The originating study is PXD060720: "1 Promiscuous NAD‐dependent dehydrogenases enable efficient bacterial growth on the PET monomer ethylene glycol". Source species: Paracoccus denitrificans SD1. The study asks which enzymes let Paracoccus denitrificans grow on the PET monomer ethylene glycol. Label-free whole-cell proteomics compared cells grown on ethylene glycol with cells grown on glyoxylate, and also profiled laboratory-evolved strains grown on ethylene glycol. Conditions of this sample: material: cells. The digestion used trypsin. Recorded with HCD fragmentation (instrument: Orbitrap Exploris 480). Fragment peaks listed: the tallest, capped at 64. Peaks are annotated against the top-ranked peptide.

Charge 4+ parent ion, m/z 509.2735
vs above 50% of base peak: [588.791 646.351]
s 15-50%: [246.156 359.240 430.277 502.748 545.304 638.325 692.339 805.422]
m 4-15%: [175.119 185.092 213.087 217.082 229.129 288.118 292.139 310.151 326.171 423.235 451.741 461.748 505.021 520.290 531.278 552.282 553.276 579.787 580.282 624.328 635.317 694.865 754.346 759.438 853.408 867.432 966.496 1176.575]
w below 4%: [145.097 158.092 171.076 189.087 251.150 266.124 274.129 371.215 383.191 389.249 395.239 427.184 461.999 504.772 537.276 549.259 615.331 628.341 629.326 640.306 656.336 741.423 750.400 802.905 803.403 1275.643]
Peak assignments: 588.79 -> b11++, 646.35 -> y6+, 638.33 -> b12++, 430.28 -> y4+, 545.30 -> y5+, 359.24 -> y3+, 246.16 -> y2+, 310.15 -> b3+, 175.12 -> y1+, 1176.58 -> b11+, 580.28 -> b11-NH3++, 759.44 -> y7+, 217.08 -> int(TD), 423.24 -> b4+, 694.87 -> b13++, 229.13 -> y2-NH3+, 579.79 -> b11-H2O++, 505.02 -> precursor-NH3++++, 531.28 -> b10++, 292.14 -> b3-H2O+, 288.12 -> int(TDA), 741.42 -> y7-H2O+, 628.34 -> y6-H2O+, 1275.64 -> b12+, 629.33 -> y6-NH3+, 504.77 -> precursor-H2O++++, 251.15 -> int(HL), 750.40 -> b7+, 158.09 -> y1-NH3+, 803.40 -> b15++ isotope, 395.24 -> a4+, 189.09 -> int(TD-CO), 427.18 -> int(PVDD), 537.28 -> b5+, 145.10 -> a2+, 802.91 -> b15++, 371.22 -> y7-H2O++
Proposed peptide: ATHLNGRPVDDVLTDAIAR (confidence 0.99)
Elemental formula: C86H144N28O29
Monoisotopic mass: 2033.0654 Da
Matched intensity: 66%
Bonds covered: 13 of 18
Protein: Elongation factor Ts (tsf, A1B8E8)
Protein's organism: Paracoccus denitrificans
Measured neutral mass: 2033.065 Da